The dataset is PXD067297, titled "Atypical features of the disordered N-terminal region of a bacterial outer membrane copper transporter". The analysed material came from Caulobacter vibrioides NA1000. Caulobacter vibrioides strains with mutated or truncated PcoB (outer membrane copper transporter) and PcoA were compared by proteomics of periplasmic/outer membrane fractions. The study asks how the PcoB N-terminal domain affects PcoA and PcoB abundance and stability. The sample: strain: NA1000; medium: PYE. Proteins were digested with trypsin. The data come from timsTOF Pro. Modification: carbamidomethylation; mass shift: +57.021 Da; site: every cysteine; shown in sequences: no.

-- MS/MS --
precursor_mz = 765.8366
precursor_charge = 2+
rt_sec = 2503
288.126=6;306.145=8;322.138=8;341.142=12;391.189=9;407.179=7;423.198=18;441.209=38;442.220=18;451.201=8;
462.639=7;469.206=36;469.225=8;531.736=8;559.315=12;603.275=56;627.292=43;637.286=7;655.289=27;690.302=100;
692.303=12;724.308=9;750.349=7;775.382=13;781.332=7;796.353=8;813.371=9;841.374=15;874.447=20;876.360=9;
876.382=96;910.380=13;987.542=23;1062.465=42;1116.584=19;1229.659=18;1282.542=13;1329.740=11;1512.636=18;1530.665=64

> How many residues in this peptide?
12 amino acid residues.

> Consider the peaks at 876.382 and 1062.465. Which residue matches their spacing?
Gap: 186.083 | Match: tryptophan (W) | Residue mass: 186.079

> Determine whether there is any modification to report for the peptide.
None to report.

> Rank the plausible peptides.
  FTGYWWSPDESR - 99%

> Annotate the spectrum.
690.302 -> y6 | 876.382 -> y7 | 1530.665 -> p | 603.275 -> y5 | 627.292 -> a5 | 1062.465 -> y8 | 469.206 -> b4 | 655.289 -> b5 | 841.374 -> b6 | 1282.542 -> y10 | 910.380 -> b7-H2O | 692.303 -> y11^2+ | 391.189 -> y3 | 813.371 -> a6 | 531.736 -> y8^2+ | 306.145 -> b3 | 322.138 -> int. TGY | 451.201 -> b4-H2O | 637.286 -> b5-H2O
Further peaks fit a co-eluting peptide: TVVLEIVDTEPSVK (2+), giving 775.382 -> y7 | 874.447 -> y8 | 987.542 -> y9 | 1116.584 -> y10 | 1229.659 -> y11